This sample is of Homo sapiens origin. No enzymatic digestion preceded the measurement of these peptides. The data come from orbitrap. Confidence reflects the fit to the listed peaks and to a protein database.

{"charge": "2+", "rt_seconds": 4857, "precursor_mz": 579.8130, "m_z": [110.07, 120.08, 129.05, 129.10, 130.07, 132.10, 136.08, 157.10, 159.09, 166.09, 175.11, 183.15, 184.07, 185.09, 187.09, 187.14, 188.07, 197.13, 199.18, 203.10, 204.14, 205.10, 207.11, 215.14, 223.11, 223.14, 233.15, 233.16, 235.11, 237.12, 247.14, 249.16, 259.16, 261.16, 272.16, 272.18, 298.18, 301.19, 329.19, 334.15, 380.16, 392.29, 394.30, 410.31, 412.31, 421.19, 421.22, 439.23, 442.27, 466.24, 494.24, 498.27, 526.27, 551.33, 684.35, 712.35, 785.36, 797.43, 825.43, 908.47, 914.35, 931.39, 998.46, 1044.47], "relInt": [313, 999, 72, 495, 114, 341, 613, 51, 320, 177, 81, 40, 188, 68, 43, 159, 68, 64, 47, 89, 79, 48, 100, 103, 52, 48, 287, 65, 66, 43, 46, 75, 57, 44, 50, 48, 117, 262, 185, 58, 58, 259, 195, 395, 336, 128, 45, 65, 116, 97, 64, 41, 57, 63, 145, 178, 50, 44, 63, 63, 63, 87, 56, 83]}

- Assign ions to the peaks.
  132.10 is y1+, 233.15 is y2+, 526.27 is b4+, 712.35 is b5+, 825.43 is b6+, 215.14 is y2-H2O+, 908.47 is b7-H2O+, 498.27 is a4+, 684.35 is a5+, 797.43 is a6+, 421.19 is internal SFW, 120.08 is imm(F), 136.08 is imm(Y), 159.09 is imm(W)

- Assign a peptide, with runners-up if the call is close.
  KYSFWLTTI (near certain)

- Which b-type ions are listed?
  b4, b5 and b6.

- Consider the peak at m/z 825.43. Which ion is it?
  The ion b6+ gives the peak at m/z 825.43; it corresponds to the first 6 residues (KYSFWL), charge 1+.

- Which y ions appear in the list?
  y1 and y2.